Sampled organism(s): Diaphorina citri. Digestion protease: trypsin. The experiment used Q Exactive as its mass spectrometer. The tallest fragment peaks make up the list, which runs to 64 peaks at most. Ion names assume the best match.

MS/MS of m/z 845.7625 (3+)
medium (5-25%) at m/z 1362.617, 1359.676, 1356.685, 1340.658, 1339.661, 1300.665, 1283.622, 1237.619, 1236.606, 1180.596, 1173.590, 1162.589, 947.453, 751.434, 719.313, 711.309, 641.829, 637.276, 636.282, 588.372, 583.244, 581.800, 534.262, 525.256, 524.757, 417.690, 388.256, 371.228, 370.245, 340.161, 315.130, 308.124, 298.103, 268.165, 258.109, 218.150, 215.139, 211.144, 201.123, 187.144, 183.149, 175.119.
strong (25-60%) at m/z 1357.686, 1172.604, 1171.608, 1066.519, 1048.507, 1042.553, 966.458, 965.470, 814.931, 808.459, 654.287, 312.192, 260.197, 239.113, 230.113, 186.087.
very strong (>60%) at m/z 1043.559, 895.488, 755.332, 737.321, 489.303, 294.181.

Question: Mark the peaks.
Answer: y2 = 260.197 | y3 = 388.256 | y4 = 489.303 | y5 = 588.372 | y6 = 751.434 | y7 = 808.459 | y8 = 895.488 | y9 = 1042.553 | y10 = 1171.608 | y12 = 1356.685 | b2 = 239.113 | b3 = 340.161 | b5 = 583.244 | b6 = 654.287 | b7 = 755.332 | b9 = 965.470 | b10 = 1066.519 | y3-18 = 370.245 | y3-17 = 371.228 | y12-17 = 1339.661 | b6-18 = 636.282 | b7-18 = 737.321 | b8-18^2 = 417.690 | b9-18 = 947.453 | b10-18 = 1048.507 | b10-18^2 = 524.757 | b10-17^2 = 525.256 | b11-17 = 1162.589 | internal PL-28 = 183.149 | internal GQ = 186.087 | internal LT-28 = 187.144 | internal VT = 201.123 | internal PL = 211.144 | internal LT = 215.139 | internal TQ = 230.113 | internal QE = 258.109 | internal TPL-18 = 294.181 | internal SGY = 308.124 | internal TPL = 312.192 | internal QDA = 315.130 | y9+i = 1043.559 | y10+i = 1172.604 | y12-17+i = 1340.658

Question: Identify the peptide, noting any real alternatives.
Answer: THTQDATPLTLGQEFSGYVTQLK
Estimated probability: 98%

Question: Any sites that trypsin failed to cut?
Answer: No, none.

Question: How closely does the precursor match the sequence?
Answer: Computed m/z 845.7624, giving +0.2 ppm error.

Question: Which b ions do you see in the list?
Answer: b2, b3, b5, b6, b7, b9 and b10.

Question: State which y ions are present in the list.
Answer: y2, y3, y4, y5, y6, y7, y8, y9, y10 and y12.